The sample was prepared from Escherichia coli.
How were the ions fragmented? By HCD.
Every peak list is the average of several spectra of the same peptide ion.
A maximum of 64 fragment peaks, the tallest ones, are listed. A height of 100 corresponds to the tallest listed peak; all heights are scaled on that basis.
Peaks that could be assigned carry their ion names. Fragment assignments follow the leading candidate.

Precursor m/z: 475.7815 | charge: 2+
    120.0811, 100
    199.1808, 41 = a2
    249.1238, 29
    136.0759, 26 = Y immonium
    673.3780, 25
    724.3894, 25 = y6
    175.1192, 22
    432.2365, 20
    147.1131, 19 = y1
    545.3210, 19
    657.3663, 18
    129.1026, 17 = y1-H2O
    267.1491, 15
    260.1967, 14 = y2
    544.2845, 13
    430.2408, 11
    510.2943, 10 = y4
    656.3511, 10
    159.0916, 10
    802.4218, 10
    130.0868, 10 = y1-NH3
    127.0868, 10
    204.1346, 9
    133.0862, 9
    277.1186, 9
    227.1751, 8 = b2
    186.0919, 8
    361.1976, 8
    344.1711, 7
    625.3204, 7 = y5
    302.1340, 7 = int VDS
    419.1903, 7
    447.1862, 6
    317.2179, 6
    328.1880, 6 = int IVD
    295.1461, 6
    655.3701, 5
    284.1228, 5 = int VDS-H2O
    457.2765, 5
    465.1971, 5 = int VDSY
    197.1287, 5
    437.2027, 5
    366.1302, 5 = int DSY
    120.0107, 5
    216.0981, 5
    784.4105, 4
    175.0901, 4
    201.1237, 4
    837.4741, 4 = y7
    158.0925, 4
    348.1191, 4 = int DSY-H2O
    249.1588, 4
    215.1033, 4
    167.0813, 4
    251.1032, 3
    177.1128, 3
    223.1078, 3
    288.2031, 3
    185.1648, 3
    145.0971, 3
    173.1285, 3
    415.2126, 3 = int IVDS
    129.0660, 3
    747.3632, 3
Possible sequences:
* LIVDSYIK - secure, 99%
Matched intensity: 31%; Bond coverage: 6 of 7; From protein: Modulator of FtsH protease HflC (hflC, P0ABC3)